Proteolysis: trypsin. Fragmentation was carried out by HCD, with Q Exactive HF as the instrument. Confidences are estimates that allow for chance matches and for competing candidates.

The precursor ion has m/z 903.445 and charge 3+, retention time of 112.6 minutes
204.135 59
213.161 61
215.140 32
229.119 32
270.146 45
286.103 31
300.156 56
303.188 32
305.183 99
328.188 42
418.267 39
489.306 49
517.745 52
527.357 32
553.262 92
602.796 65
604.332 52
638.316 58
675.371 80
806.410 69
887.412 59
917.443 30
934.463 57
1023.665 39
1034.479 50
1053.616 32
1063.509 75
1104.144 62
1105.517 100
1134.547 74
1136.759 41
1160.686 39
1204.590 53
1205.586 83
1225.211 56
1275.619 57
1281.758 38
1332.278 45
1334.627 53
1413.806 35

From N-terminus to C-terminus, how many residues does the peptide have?
27 residues.

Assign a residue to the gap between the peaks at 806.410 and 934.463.
Observed difference: 128.053. Matching residue: glutamine (Q). Residue mass: 128.059.

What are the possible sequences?
LGASTEEAQFAVAVEAAEQMADALTGK
Estimated probability: 0.99

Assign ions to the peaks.
y2 = 204.14, internal LT = 215.14, internal VE = 229.12, internal AVE = 300.16, y3 = 305.18, y4 = 418.27, y5 = 489.31, y6 = 604.33, y7 = 675.37, y8 = 806.41, b9 = 887.41, y9-NH3 = 917.44, y9 = 934.46, b10 = 1034.48, y10 = 1063.51, b11 = 1105.52, y11 = 1134.55, b12 = 1204.59, y12 = 1205.59, b13 = 1275.62, y13 = 1334.63

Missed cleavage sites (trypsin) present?
None.

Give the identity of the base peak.
m/z 1105.517 = b11; the first 11 residues (LGASTEEAQFA), charge 1+.